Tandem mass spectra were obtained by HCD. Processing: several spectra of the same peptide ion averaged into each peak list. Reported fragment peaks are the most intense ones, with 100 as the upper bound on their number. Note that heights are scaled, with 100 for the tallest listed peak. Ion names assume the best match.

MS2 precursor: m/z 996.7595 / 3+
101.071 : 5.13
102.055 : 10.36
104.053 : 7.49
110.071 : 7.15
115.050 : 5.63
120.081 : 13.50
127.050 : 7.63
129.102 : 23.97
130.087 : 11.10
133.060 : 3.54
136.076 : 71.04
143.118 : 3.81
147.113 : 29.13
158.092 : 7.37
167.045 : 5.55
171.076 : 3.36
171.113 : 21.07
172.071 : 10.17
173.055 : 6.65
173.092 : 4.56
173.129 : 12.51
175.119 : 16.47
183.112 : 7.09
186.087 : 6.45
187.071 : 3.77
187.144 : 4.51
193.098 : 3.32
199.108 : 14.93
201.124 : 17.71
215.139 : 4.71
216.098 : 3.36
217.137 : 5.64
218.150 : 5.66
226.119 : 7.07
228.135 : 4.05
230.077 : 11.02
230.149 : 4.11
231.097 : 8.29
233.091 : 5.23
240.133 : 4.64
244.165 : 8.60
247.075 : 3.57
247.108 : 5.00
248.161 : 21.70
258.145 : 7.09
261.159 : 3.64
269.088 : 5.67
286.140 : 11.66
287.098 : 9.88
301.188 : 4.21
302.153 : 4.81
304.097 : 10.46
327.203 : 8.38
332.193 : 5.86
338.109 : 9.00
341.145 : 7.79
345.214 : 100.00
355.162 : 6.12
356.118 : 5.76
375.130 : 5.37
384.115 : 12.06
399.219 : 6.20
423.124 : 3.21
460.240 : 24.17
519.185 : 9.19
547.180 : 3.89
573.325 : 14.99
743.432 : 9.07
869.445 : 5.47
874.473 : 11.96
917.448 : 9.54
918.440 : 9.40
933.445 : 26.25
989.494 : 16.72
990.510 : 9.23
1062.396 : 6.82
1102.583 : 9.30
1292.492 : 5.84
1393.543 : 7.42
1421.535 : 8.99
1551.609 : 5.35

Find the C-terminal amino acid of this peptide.
The residue is lysine (K).

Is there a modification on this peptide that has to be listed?
Yep: a sodium ion in place of a proton on D3.

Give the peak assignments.
102.055 [imm. E], 104.053 [imm. M], 115.050 [b2], 129.102 [y1-H2O], 130.087 [y1-NH3], 136.076 [imm. Y], 143.118 [int GI-CO], 147.113 [y1], 158.092 [int NA-CO], 171.113 [int GI], 172.071 [int GN], 173.092 [int AT], 186.087 [int NA], 199.108 [int PT], 230.149 [y2-H2O], 231.097 [int TE], 247.075 [int DM], 248.161 [y2], 302.153 [int MGI], 304.097 [int DMG], 327.203 [y3-H2O], 345.214 [y3], 399.219 [int GILD], 423.124 [b5], 460.240 [y4], 573.325 [y5], 743.432 [y7], 874.473 [y8], 989.494 [y9], 990.510 [y9+i], 1062.396 [b11], 1102.583 [y10], 1292.492 [b13], 1393.543 [a14], 1421.535 [b14]

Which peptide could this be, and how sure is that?
GGDGNYGYNAATEEYGNMIDMGILDPTK, carrying a sodium ion in place of a proton (+21.982 Da) at an undetermined site
ID confidence: very strong, 99%

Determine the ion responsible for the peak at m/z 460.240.
The ion y4 gives the peak at m/z 460.240; it corresponds to the last 4 residues (DPTK), charge 1+.

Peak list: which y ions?
y1, y2, y3, y4, y5, y7, y8, y9 and y10.

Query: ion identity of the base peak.
m/z 345.214 is y3: the last 3 residues (PTK), charge 1+.

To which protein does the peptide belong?
Chaperonin GroEL (groEL, P0A6F5), residues 471 to 498.